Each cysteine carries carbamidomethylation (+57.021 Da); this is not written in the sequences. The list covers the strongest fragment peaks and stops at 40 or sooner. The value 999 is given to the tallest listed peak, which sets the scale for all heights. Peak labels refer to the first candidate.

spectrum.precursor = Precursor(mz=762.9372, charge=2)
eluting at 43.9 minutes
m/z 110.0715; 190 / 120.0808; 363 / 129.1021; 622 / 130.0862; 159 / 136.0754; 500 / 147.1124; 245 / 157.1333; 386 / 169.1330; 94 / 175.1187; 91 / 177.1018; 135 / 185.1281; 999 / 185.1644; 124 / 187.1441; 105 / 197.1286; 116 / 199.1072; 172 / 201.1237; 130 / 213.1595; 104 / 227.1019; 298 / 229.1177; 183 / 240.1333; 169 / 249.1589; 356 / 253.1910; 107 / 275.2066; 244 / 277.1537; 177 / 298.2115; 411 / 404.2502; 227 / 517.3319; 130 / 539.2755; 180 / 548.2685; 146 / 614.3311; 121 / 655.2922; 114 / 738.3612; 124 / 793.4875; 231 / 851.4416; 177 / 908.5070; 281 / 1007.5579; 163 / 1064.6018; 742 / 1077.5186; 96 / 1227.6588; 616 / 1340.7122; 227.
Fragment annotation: y1 +K (147.1124) | y2 +K (275.2066) | y3 +E (404.2502) | y4 +I (517.3319) | y6 +YL (793.4875) | y7 +D (908.5070) | y9 +GV (1064.6018) | y10 +Y (1227.6588) | y10 2+ (614.3311) | b2 +IA (185.1281) | b3 +L (298.2115) | y1-H2O (129.1021) | y1-NH3 (130.0862) | a2 (157.1333) | internal LY-CO (249.1589) | internal LY (277.1537) | imm Y (136.0754)
What it could be:
1. IALYGVDYLIEKK - secure
PTMs: none
Molecular formula: C73H117N15O20
Precursor mass error: -0.1 ppm
Share of listed intensity explained: 64%
Bond coverage: 9 of 12
Source protein: Formate acetyltransferase (pflB, E6MHQ6)
Residues: 181-193
Taxon: Pseudoramibacter alactolyticus
Order not shown by the fragments: I1-A2, G5-V6, Y8-L9

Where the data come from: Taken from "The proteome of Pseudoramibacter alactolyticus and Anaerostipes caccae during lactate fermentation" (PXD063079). The study's record names Anaerostipes caccae and Pseudoramibacter alactolyticus. The sample: material: cells; time: mid-exponential phase. Digestion of the proteins employed trypsin. Run on Q Exactive, fragmented with HCD.